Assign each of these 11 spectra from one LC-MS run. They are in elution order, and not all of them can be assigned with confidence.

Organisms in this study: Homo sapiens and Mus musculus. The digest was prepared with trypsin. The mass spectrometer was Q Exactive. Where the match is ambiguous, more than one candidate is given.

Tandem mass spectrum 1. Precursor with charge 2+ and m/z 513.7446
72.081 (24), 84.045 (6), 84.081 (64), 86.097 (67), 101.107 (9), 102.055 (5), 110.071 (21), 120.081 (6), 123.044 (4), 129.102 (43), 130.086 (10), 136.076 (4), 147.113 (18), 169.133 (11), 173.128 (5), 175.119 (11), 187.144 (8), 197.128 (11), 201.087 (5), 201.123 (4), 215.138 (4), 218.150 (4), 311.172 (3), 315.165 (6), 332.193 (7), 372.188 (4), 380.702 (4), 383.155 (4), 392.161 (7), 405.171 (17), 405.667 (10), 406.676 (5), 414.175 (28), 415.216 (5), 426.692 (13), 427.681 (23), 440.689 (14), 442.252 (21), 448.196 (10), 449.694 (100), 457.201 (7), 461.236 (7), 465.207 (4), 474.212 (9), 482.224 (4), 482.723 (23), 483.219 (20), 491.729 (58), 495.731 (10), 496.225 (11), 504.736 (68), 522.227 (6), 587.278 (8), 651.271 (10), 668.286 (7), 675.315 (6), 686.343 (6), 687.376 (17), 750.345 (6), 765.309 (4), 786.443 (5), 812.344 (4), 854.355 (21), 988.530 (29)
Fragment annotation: imm(E-18) at 84.045 | imm(K-17) at 84.081 | imm(L/I) at 86.097 | imm(K) at 101.107 | imm(E) at 102.055 | y1-18 at 129.102 | y1-17 at 130.086 | y1 at 147.113 | a2 at 187.144 | b2-18 at 197.128 | y2-17 at 201.123 | b2 at 215.138 | y2 at 218.150 | y3-17 at 315.165 | y3 at 332.193 | y7^2 at 406.676 | b4 at 415.216 | y8-18^2 at 448.196 | y8^2 at 457.201 | prec-18^2 at 504.736 | y7 at 812.344
Best candidate: LTAEIENAK + a calcium ion in place of two protons (+37.947 Da) (site open) (confidence 75%)

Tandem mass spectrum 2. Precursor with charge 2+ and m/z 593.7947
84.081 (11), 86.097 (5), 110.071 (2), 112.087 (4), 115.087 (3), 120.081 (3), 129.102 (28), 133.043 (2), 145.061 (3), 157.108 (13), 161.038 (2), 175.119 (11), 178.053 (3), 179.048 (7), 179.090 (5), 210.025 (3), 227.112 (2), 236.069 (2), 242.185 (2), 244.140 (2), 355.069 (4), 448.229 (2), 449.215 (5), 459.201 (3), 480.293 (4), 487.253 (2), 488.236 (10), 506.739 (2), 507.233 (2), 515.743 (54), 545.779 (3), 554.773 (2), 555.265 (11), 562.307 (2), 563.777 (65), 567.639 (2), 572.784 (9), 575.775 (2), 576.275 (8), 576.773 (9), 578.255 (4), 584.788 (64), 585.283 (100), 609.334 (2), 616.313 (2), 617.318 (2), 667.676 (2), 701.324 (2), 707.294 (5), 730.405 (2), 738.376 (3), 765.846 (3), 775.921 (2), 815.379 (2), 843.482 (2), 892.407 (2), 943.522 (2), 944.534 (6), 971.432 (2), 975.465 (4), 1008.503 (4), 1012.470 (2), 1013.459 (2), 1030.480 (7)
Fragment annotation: nothing assigned
Best candidate: unknown

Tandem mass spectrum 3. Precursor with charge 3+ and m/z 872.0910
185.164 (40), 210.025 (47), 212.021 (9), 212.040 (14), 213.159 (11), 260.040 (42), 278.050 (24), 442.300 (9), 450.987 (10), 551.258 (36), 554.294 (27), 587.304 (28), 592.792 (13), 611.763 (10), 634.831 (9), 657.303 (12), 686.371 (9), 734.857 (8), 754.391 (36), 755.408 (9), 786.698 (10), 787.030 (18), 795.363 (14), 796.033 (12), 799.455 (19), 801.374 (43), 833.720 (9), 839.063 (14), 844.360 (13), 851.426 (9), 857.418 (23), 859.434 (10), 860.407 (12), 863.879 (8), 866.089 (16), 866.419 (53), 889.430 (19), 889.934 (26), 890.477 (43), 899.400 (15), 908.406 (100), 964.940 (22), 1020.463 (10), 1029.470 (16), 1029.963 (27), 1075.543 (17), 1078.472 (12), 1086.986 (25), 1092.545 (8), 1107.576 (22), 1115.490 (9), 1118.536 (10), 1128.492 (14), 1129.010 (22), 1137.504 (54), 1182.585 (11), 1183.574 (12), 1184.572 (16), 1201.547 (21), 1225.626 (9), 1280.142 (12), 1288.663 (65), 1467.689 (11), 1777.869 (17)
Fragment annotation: a2 at 185.164 | b2 at 213.159 | b4 at 442.300 | y12^2 at 592.792 | b6 at 686.371 | b7 at 799.455 | y24^3 at 801.374 | y25^3 at 839.063 | prec-18^3 at 866.089 | prec-17^3 at 866.419 | y19-18^2 at 899.400 | y19^2 at 908.406 | y20^2 at 964.940 | y21-18^2 at 1020.463 | y21^2 at 1029.470 | y21^2 M+1 at 1029.963 | y22-17^2 at 1078.472 | y22^2 at 1086.986 | y23-18^2 at 1128.492 | y23^2 at 1137.504 | y12 at 1184.572 | y24^2 at 1201.547
Best candidate: VIKTDELPAAAPADSAREHGSQAGGK with a calcium ion in place of two protons (+37.947 Da); the site is not settled (confidence 40%)

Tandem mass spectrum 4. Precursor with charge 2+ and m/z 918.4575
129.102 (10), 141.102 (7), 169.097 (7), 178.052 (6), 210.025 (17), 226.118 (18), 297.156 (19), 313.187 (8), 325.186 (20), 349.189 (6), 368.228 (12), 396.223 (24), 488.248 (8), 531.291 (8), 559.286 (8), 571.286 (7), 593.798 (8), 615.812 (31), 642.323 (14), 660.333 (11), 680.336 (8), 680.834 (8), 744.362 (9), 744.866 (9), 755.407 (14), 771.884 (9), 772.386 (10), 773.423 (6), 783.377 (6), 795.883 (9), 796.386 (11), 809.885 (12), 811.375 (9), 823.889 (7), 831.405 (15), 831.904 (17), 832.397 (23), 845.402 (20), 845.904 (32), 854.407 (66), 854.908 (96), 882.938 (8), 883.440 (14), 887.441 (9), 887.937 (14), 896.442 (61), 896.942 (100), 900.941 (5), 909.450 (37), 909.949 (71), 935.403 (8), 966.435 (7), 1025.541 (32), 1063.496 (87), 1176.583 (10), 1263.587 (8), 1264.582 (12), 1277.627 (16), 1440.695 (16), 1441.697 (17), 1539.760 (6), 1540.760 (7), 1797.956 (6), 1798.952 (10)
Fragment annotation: y1-18 at 129.102 | a2 at 141.102 | b2 at 169.097 | b3 at 297.156 | PQV internal at 325.186 | y3 at 349.189 | a4 at 368.228 | b4 at 396.223 | PQVY internal at 488.248 | a5 at 531.291 | b5 at 559.286 | b6-18 at 642.323 | b6 at 660.333 | b12^2 at 680.336 | b12^2 M+1 at 680.834 | b13^2 at 744.362 | b13^2 M+1 at 744.866 | b7-18 at 755.407 | b7 at 773.423 | b14^2 at 809.885 | b15^2 at 845.402 | b15^2 M+1 at 845.904 | y15^2 at 882.938 | y15^2 M+1 at 883.440 | prec-18^2 at 909.450 | prec-17^2 at 909.949 | y8 at 966.435 | y9 at 1063.496 | y10 at 1176.583 | y11 at 1277.627 | y12 at 1440.695 | y12 M+1 at 1441.697 | y13 at 1539.760 | y13 M+1 at 1540.760
Best candidate: APQVYTIPPPKEQMAK plus a calcium ion in place of two protons (+37.947 Da), site not determined (confidence 90%)

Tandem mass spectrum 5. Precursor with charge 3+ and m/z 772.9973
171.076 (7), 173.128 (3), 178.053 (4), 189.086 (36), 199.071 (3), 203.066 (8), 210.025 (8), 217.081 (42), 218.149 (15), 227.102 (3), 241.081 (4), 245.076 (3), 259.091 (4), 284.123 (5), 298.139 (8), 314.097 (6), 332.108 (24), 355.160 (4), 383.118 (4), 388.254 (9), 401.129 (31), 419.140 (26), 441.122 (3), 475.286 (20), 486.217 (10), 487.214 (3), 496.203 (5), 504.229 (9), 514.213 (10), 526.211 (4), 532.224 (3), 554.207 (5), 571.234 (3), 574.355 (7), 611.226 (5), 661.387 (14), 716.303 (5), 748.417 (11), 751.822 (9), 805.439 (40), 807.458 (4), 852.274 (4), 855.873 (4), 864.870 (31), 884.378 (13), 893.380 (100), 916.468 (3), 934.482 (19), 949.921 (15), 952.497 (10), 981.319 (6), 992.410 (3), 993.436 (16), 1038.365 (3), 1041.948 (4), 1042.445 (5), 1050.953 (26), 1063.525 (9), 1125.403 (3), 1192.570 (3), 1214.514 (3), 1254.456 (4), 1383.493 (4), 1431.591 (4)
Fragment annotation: nothing assigned
Best candidate: no peptide assigned

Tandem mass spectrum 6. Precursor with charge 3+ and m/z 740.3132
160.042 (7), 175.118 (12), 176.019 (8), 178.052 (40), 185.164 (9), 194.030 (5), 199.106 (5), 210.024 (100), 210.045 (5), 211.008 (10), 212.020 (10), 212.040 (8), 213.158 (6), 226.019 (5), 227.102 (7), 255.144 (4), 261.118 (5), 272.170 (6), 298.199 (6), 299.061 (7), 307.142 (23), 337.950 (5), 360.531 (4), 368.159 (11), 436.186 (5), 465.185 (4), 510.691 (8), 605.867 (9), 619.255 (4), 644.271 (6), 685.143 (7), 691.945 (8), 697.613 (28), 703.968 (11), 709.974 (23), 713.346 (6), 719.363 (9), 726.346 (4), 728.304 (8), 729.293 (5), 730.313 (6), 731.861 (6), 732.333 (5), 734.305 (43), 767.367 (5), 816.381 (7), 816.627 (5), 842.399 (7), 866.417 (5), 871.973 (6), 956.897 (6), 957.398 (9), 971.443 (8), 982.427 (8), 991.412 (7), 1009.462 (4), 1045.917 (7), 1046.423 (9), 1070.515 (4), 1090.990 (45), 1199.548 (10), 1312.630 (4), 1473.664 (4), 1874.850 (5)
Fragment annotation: a2 at 185.164 | b2 at 213.158 | y2 at 307.142 | y8^2 at 510.691 | b6 at 713.346 | prec-18^3 at 734.305 | b7 at 842.399 | b16^2 at 956.897 | b16^2 M+1 at 957.398 | b8 at 971.443 | b9 at 1070.515 | b10 at 1199.548 | b11 at 1312.630
Best candidate: VLNDRDEEVELC[Carbamidomethyl]SSVEC[Carbamidomethyl]K with a calcium ion in place of two protons (+37.947 Da); the site is not settled (confidence 40%)

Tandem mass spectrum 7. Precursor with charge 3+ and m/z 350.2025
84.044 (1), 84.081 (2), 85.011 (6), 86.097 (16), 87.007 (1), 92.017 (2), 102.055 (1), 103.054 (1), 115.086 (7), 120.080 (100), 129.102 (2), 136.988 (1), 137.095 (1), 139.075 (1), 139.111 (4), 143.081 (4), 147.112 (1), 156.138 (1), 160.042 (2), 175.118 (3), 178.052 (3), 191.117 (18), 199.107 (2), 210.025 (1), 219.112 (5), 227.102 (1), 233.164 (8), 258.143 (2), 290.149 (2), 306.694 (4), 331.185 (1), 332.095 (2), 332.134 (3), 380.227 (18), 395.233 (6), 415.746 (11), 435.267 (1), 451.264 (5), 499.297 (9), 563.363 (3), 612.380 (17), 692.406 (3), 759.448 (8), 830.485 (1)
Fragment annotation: imm(K-17) at 84.081 | imm(L/I) at 86.097 | AA-28 internal at 115.086 | imm(F) at 120.080 | AA internal at 143.081 | y1 at 175.118 | a2 at 191.117 | b2 at 219.112 | b3 at 290.149 | y5^2 at 306.694 | y6^2 at 380.227 | y7^2 at 415.746 | y8^2 at 451.264 | y4 at 499.297 | y5 at 612.380 | y6 at 759.448 | y7 at 830.485
Best candidate: FAAFID[Dehydrated]KVR (confidence 85%)
Matched intensity: 78% | Cleavages seen: 6 of 8 | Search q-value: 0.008 | Order not shown by the fragments: D6-V8

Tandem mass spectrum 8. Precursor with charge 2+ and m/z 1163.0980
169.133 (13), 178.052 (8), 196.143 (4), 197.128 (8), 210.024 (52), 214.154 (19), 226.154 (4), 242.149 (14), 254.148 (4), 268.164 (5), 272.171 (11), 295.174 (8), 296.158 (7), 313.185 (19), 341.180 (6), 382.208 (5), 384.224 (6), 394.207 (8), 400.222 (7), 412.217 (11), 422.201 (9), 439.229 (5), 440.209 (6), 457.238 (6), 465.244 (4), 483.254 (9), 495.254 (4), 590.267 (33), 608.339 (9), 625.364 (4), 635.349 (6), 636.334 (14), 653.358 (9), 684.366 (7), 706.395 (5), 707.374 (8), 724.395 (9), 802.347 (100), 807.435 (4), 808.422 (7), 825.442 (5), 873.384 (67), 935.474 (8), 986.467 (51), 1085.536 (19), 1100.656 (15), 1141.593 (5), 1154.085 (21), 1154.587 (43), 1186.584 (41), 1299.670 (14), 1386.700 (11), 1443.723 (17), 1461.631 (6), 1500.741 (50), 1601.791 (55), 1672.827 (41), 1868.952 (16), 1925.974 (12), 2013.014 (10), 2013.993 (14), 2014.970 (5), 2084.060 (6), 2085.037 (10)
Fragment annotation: PV-28 internal at 169.133 | PV internal at 197.128 | a2 at 214.154 | b2 at 242.149 | GPV internal at 254.148 | PVA internal at 268.164 | y2 at 272.171 | b3-18 at 295.174 | b3-17 at 296.158 | b3 at 313.185 | SGPV internal at 341.180 | b4-18 at 382.208 | b4 at 400.222 | b5-18 at 439.229 | b5-17 at 440.209 | b5 at 457.238 | PVATGG internal at 483.254 | y5 at 590.267 | a7 at 625.364 | b7-18 at 635.349 | b7-17 at 636.334 | b7 at 653.358 | b8-17 at 707.374 | b8 at 724.395 | y7 at 802.347 | b9-18 at 807.435 | b9-17 at 808.422 | b9 at 825.442 | y8 at 873.384 | y9 at 986.467 | y10 at 1085.536 | prec-18^2 at 1154.085 | prec-17^2 at 1154.587 | y11 at 1186.584 | y12 at 1299.670 | y13 at 1386.700 | y14 at 1443.723 | y15 at 1500.741 | y16 at 1601.791 | y17 at 1672.827 | y19 at 1868.952 | y21 at 2013.014
Best candidate: QIASGPVATGGSITVLAPDSCQPR (confidence 99%)
Matched intensity: 79% | Cleavages seen: 17 of 23 | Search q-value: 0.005 | Order not shown by the fragments: Q1-I2, P6-V7, P18-D19, S20-Q22, P23-R24

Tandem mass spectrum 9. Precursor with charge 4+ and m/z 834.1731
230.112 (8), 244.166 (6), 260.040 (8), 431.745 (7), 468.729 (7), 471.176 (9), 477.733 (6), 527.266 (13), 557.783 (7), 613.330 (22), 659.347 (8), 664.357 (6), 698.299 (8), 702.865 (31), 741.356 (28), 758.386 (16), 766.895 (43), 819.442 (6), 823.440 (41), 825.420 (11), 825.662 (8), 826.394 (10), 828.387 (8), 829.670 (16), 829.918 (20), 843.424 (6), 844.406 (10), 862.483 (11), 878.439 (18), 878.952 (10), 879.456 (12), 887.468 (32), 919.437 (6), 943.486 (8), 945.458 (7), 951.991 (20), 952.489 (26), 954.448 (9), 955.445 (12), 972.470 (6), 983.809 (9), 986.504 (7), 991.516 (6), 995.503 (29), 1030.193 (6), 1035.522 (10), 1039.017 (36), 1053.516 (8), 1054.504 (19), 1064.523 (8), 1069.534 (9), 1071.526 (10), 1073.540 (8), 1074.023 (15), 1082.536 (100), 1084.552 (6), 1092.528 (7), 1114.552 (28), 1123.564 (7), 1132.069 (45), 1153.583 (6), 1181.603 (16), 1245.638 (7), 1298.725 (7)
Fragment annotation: b2 at 230.112 | b4-17 at 471.176 | b8-18^2 at 477.733 | b9-18^2 at 527.266 | y10^2 at 659.347 | b6-18 at 698.299 | y11^2 at 702.865 | y12-17^2 at 758.386 | y12^2 at 766.895 | y13^2 at 823.440 | b7-18 at 826.394 | prec-18^4 at 829.670 | prec-17^4 at 829.918 | b7 at 844.406 | y14-17^2 at 878.952 | y14-17^2 M+1 at 879.456 | y14^2 at 887.468 | y15-17^2 at 943.486 | y15^2 at 951.991 | y15^2 M+1 at 952.489 | b8-18 at 954.448 | b8-17 at 955.445 | b8 at 972.470 | y16-18^2 at 986.504 | y16^2 at 995.503 | y26^3 at 1035.522 | y17^2 at 1039.017 | b9-18 at 1053.516 | b9-17 at 1054.504 | b9 at 1071.526 | y18-18^2 at 1073.540 | y18-17^2 at 1074.023 | y18^2 at 1082.536 | y19-17^2 at 1123.564 | y19^2 at 1132.069 | b10-17 at 1153.583 | y20^2 at 1181.603 | y21^2 at 1245.638
Best candidate: QTEELN[Deamidated]KQVVSSSEQLQSC[Carbamidomethyl]QTEIIELRR (confidence 75%)

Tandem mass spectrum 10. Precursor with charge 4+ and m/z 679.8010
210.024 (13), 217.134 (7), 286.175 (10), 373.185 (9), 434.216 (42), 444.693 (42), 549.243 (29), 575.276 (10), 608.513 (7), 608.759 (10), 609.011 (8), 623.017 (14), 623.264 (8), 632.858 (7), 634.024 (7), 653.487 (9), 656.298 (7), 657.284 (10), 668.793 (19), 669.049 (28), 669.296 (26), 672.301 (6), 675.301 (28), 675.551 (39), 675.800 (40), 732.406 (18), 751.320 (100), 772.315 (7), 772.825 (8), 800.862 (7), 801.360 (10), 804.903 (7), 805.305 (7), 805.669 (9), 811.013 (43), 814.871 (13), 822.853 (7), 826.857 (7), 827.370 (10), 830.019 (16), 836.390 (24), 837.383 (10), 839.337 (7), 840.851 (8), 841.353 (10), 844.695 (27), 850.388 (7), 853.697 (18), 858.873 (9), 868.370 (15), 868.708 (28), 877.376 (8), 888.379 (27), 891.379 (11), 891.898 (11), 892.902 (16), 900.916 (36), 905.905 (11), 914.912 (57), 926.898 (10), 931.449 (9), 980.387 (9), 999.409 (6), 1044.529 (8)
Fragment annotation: nothing assigned
Best candidate: no reliable match

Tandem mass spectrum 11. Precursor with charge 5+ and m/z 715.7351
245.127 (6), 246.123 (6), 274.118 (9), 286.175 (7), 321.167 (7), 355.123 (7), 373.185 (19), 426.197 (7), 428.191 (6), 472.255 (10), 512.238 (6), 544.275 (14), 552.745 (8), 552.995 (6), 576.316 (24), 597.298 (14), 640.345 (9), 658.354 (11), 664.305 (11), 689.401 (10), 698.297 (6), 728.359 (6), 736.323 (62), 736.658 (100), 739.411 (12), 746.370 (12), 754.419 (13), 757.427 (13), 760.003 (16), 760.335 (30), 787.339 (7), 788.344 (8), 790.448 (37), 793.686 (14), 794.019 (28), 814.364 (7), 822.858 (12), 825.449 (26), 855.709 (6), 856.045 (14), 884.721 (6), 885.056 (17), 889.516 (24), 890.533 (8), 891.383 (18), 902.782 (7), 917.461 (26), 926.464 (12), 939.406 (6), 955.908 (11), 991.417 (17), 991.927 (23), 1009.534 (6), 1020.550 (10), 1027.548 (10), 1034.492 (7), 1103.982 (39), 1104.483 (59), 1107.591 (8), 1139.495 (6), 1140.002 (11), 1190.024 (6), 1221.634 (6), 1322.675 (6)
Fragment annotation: y2-17 at 245.127 | b3 at 286.175 | PFQ internal at 373.185 | PQAE internal at 426.197 | PFQV internal at 472.255 | y5 at 597.298 | b6-18 at 640.345 | b6 at 658.354 | y11^2 at 664.305 | y19^3 at 736.323 | y19^3 M+1 at 736.658 | b7-18 at 739.411 | b7 at 757.427 | y20^3 at 760.003 | y20^3 M+1 at 760.335 | y13^2 at 787.339 | y21^3 at 793.686 | y21^3 M+1 at 794.019 | y14^2 at 822.858 | y22^3 at 855.709 | y22^3 M+1 at 856.045 | y23^3 at 884.721 | y23^3 M+1 at 885.056 | y15^2 at 891.383 | y16^2 at 955.908 | y17^2 at 991.417 | y19^2 at 1103.982 | y19^2 M+1 at 1104.483 | y20^2 at 1139.495 | y20^2 M+1 at 1140.002 | y21^2 at 1190.024
Best candidate: IATPFQVYSWTAPQAEHAMDC[Carbamidomethyl]VRAEDAYTSR at M+3 (confidence 99%)
Matched intensity: 61% | Cleavages seen: 15 of 30 | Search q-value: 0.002 | Order not shown by the fragments: I1-T3, P4-Q6, P13-Q14, M19-D20, C21-D26, A27-R31